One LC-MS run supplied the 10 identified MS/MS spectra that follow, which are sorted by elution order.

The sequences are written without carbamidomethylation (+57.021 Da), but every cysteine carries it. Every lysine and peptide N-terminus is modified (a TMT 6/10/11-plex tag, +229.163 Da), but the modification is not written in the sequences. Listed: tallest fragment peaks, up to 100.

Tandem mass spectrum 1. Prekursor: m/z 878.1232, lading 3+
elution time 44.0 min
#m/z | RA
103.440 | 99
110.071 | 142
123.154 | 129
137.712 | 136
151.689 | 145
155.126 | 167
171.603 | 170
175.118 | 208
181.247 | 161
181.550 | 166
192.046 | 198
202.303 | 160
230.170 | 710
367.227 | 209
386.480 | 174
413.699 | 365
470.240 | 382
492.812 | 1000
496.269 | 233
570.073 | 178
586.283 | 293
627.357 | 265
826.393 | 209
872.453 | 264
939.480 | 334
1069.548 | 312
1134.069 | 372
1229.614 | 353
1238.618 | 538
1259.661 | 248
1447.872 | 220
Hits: {"HESENLYSIACDKPQQVR": "highly likely"}
Mass error: -0.1 ppm | Observed mass: 2631.348 Da
Fragment matches:
immonium H 110.071
y1 175.118
tag ion 230.170
b1 367.227
b5++ 413.699
b6++ 470.240
y6++ 492.812
b2 496.269
b8-H2O++ 586.283
y5 627.357
b5 826.393
p-NH3+++ 872.453
b6 939.480
b17++ 1229.614
y8 1259.661

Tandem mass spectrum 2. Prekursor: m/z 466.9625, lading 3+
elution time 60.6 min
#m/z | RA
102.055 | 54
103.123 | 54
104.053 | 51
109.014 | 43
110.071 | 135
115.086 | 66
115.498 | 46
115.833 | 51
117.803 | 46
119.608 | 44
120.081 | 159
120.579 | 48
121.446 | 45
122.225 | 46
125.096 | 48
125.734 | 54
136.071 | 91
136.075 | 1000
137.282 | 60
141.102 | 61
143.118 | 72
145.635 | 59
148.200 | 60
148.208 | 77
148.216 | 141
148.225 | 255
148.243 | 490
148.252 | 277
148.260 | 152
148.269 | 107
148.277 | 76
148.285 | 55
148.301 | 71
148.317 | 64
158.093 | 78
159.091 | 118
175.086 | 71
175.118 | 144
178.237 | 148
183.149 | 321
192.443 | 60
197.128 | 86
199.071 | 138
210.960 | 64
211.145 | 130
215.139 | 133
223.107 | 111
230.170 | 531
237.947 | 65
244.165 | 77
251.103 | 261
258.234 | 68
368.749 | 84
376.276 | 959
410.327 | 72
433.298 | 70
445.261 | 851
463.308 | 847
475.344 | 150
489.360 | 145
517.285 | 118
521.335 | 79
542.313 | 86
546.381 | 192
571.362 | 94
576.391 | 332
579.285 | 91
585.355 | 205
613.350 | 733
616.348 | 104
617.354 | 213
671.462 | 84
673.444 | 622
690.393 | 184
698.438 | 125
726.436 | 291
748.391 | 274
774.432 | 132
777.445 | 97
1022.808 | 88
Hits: {"SQPALPISK": "almost certain"}
Mass error: +0.6 ppm | Observed mass: 1397.866 Da
Fragment matches:
tag ion 230.170
y1 376.276
b2 445.261
y2 463.308
b3 542.313
y3 576.391
a4 585.355
b4 613.350
y4 673.444
a5 698.438
b5 726.436

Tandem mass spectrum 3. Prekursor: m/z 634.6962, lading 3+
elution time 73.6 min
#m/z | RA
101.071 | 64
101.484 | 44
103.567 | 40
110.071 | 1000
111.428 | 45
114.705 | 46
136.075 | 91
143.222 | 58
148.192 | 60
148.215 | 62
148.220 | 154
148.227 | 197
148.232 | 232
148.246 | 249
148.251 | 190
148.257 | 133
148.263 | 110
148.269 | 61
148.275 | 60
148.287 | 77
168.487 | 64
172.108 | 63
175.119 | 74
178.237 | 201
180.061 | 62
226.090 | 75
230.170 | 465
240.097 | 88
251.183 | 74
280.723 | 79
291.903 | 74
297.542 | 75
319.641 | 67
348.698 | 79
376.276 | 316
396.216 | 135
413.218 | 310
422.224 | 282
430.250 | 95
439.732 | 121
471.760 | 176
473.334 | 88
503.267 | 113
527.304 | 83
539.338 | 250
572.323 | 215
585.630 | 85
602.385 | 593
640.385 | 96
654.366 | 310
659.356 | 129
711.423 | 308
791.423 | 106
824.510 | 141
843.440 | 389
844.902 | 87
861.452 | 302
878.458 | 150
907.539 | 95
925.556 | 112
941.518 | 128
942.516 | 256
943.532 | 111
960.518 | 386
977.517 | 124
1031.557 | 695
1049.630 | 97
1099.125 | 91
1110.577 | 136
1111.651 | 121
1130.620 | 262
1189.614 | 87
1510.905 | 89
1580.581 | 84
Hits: {"AEPLALTVSHDYK": "almost certain"}
Mass error: +0.2 ppm | Observed mass: 1901.067 Da
Fragment matches:
immonium H 110.071
immonium Y 136.075
tag ion 230.170
y1 376.276
y4++ 396.216
b2 430.250
y5++ 439.732
b3 527.304
y2 539.338
b4 640.385
y3 654.366
b5 711.423
y4 791.423
b6 824.510
y5 878.458
b7-H2O 907.539
b7 925.556
y6 977.517
b9 1111.651

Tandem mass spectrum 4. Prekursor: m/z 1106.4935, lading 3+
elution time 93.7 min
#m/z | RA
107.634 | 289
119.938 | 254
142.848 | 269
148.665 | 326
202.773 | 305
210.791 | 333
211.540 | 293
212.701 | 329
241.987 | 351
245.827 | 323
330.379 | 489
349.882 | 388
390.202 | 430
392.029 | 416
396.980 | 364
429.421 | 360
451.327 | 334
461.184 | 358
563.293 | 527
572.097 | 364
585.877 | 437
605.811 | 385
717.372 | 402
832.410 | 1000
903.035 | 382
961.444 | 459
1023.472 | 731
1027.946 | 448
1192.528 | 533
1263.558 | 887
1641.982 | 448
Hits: {"CIDVDECAAPSEPCGPGHLCVNSPGSFR": "highly likely"}
Mass error: +0.4 ppm | Observed mass: 3316.459 Da
Fragment matches:
b1 390.202
int(CVNS) 461.184
y5 563.293
b4 717.372
b5 832.410
b6 961.444
y9 1023.472
y19++ 1027.946
b8 1192.528
b9 1263.558

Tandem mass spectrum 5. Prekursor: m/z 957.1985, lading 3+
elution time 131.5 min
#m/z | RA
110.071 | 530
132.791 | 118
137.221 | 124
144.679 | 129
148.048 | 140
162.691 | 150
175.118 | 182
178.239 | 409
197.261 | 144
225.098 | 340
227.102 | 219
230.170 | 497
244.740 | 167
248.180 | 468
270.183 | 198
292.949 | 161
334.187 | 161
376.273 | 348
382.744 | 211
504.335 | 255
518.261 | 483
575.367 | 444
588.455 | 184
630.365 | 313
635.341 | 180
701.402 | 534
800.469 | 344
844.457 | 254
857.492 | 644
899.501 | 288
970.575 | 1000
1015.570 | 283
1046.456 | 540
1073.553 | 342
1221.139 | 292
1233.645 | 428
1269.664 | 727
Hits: {"GITEAVGLPSIPVHPVGYYDAQK": "highly likely"}
Mass error: -1.9 ppm | Observed mass: 2868.574 Da
Fragment matches:
immonium H 110.071
tag ion 230.170
int(VGL) 270.183
int(PVH) 334.187
y1 376.273
y2 504.335
y3 575.367
b4 630.365
y9++ 635.341
b5 701.402
b6 800.469
b7 857.492
b8 970.575
y7 1073.553
y9 1269.664

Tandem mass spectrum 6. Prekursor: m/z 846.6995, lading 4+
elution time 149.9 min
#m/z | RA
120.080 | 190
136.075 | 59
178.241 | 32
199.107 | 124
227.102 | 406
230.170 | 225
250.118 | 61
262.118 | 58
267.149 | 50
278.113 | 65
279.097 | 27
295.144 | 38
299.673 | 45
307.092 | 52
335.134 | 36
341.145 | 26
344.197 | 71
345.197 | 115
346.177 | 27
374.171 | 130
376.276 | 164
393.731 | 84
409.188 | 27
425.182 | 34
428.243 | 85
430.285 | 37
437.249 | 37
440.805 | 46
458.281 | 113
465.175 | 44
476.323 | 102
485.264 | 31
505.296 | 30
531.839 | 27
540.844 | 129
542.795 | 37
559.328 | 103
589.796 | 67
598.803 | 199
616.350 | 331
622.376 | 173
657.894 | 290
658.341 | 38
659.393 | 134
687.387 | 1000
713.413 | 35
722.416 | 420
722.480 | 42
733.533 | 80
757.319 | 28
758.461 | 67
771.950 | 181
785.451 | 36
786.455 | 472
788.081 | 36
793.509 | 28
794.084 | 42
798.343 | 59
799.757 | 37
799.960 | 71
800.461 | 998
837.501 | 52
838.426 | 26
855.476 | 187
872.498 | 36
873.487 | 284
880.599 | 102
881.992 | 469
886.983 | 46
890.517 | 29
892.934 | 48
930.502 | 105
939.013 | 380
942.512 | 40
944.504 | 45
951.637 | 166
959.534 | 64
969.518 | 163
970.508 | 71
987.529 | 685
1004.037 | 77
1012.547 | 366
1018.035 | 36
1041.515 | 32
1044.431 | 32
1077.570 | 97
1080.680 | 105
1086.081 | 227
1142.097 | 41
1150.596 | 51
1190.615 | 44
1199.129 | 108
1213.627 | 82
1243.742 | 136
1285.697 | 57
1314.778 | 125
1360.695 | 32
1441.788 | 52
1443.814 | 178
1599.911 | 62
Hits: {"DITGAVSNPEFFNYGVEAYEAFKK": "almost certain"}
Mass error: -0.1 ppm | Observed mass: 3382.769 Da
Fragment matches:
immonium F 120.080
immonium Y 136.075
int(PE-CO) 199.107
int(PE) 227.102
tag ion 230.170
int(NY-CO) 250.118
int(FN) 262.118
int(FF-CO) 267.149
int(NY) 278.113
int(FF) 295.144
int(NYG) 335.134
int(NPE) 341.145
b1 345.197
int(PEF) 374.171
y1 376.276
int(FFN) 409.188
int(FNY) 425.182
a2 430.285
y3++ 440.805
b2 458.281
y4++ 476.323
y5-H2O++ 531.839
y5++ 540.844
b3 559.328
b4 616.350
y6++ 622.376
y7++ 657.894
a5 659.393
b5 687.387
y8-H2O++ 713.413
y8++ 722.416
y2 733.533
a6 758.461
y9++ 771.950
b6 786.455
int(PEFFNY) 798.343
y16+++ 799.757
y10++ 800.461
b7-H2O 855.476
b7 873.487
y3 880.599
y11++ 881.992
y12-NH3++ 930.502
y12++ 939.013
y4 951.637
a8 959.534
b8-H2O 969.518
b8-NH3 970.508
b8 987.529
y13-NH3++ 1004.037
y13++ 1012.547
y14-NH3++ 1077.570
y5 1080.680
y14++ 1086.081
y15-NH3++ 1142.097
y15++ 1150.596
y16-NH3++ 1190.615
y16++ 1199.129
b10 1213.627
y6 1243.742
y7 1314.778
b11 1360.695
y8 1443.814
y10 1599.911

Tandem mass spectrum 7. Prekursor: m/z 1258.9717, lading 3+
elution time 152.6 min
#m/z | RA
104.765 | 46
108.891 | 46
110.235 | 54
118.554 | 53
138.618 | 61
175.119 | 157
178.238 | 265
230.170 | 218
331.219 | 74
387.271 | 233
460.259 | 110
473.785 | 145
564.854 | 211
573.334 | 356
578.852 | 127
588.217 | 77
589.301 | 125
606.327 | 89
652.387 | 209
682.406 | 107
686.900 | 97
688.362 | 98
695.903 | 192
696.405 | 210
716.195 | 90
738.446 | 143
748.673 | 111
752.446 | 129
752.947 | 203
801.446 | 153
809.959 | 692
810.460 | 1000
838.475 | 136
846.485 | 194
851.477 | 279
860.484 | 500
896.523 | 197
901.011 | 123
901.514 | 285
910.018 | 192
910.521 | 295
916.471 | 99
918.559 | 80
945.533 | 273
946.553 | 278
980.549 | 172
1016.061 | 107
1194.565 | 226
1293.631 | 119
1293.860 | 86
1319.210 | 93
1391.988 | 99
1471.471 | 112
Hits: {"TEEKPIFSLDTVASAESMSVYDDIDADVLR": "almost certain"}
Mass error: -0.8 ppm | Observed mass: 3773.893 Da
Fragment matches:
y1 175.119
tag ion 230.170
b1 331.219
y3 387.271
b2 460.259
b4++ 473.785
y5 573.334
b6++ 578.852
b3 589.301
b7++ 652.387
b8-H2O++ 686.900
y6 688.362
b8++ 695.903
b8++ isotope 696.405
b9++ 752.446
b9++ isotope 752.947
y7 801.446
b10++ 809.959
b10++ isotope 810.460
b11-H2O++ 851.477
b11++ 860.484
b12-H2O++ 901.011
b12++ 910.018
b12++ isotope 910.521
y8 916.471
b13++ 945.533
b4 946.553
b15-NH3++ 1016.061
y10 1194.565
y11 1293.631

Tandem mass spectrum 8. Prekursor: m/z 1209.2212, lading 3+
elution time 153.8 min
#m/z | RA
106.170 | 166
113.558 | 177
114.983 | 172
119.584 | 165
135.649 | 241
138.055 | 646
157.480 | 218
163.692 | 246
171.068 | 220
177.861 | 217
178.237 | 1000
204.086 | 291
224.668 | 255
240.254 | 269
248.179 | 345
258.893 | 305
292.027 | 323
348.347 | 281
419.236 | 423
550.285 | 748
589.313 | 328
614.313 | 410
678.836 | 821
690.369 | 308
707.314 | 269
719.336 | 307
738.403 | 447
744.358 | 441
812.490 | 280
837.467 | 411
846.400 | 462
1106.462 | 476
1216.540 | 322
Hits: {"LEHEVFDAGEMFGIMQVEEVEEESEGEAAR": "highly likely"}
Mass error: -0.6 ppm | Observed mass: 3624.642 Da
Fragment matches:
b5++ 419.236
b7++ 550.285
b9++ 614.313
b10++ 678.836
y7 719.336
b4 738.403
b11++ 744.358
b5 837.467
b13++ 846.400
y10 1106.462

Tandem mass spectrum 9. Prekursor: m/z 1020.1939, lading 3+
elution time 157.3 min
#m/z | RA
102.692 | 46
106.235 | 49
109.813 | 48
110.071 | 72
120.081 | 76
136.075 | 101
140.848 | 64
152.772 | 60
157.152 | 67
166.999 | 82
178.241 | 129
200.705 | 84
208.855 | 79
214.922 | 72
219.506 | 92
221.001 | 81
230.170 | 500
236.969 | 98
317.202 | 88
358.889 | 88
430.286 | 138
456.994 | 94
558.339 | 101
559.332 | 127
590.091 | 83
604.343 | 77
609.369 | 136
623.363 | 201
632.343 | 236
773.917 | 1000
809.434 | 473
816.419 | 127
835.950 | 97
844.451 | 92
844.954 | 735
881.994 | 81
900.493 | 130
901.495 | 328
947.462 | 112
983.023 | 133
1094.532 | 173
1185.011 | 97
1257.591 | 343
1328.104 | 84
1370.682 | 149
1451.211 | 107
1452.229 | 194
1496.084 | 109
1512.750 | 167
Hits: {"SISDKQQWDAAIYFMEEALQAR": "almost certain"}
Mass error: -1.2 ppm | Observed mass: 3057.560 Da
Fragment matches:
immonium F 120.081
immonium Y 136.075
tag ion 230.170
b1 317.202
b2 430.286
y5 558.339
b6++ 559.332
b7++ 623.363
b4 632.343
b9++ 773.917
b10++ 809.434
y7 816.419
b11-H2O++ 835.950
b11++ 844.954
b12++ 901.495
y8 947.462
b13++ 983.023
y9 1094.532
y10 1257.591
y11 1370.682
y13 1512.750

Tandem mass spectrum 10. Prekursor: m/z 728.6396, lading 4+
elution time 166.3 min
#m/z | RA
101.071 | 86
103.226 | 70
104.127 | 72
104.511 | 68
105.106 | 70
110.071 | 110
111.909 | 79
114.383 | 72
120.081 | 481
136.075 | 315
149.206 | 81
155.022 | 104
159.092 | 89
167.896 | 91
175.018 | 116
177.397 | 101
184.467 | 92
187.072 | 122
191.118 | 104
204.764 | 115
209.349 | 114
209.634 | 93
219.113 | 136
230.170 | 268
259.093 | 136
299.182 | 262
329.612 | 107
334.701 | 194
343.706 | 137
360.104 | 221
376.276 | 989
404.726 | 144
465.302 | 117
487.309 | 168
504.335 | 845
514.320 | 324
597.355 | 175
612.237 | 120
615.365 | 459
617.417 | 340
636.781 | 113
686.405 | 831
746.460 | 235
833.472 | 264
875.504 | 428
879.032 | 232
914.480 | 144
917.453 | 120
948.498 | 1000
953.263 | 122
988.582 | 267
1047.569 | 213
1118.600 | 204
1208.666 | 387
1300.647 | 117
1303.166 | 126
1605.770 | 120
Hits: {"VGQTAFDVADEDILGYLEELQK": "almost certain"}
Mass error: +0.9 ppm | Observed mass: 2910.529 Da
Fragment matches:
immonium Q 101.071
immonium F 120.081
immonium Y 136.075
int(AD) 187.072
int(AF-CO) 191.118
int(AF) 219.113
tag ion 230.170
int(EE) 259.093
int(DED) 360.104
y1 376.276
y2-NH3 487.309
y2 504.335
b3 514.320
b4-H2O 597.355
b4 615.365
y3 617.417
b5 686.405
y4 746.460
b6 833.472
y5 875.504
b7 948.498
y6 988.582
b8 1047.569
b9 1118.600
y8 1208.666

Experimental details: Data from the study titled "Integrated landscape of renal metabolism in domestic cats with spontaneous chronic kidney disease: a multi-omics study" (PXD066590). Sampled organism(s): Felis catus. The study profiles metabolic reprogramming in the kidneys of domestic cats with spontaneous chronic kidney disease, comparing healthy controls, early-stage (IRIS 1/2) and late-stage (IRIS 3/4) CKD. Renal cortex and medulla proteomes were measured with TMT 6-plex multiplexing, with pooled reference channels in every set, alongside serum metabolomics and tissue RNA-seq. Experimental condition: material: kidney medulla. The digestion used trypsin. Which instrument? Orbitrap Fusion Lumos.